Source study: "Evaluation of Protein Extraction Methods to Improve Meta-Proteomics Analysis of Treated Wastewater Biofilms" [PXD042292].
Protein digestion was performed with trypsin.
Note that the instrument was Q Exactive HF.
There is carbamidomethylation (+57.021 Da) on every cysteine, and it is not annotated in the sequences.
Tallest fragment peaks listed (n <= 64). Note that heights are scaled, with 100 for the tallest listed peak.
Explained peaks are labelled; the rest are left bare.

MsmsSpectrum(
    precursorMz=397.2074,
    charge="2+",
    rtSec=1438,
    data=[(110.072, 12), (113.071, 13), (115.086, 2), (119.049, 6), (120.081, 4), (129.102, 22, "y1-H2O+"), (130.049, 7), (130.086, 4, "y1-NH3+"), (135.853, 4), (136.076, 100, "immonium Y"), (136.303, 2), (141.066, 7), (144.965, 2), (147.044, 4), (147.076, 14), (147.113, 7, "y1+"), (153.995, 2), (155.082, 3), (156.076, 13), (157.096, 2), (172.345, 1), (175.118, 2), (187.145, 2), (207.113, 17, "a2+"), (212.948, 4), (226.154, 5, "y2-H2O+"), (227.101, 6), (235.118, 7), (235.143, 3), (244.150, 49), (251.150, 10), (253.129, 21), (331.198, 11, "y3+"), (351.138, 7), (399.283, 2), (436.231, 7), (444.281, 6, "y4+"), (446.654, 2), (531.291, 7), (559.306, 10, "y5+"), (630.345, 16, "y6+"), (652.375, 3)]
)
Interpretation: YADISPK
Reliability: 0.99
Could also be: nothing close
Modified residues: none
Monoisotopic mass: 792.4018 Da
Bond coverage: 5 of 6
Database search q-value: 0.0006
Residues whose order the peaks leave open: S5-P6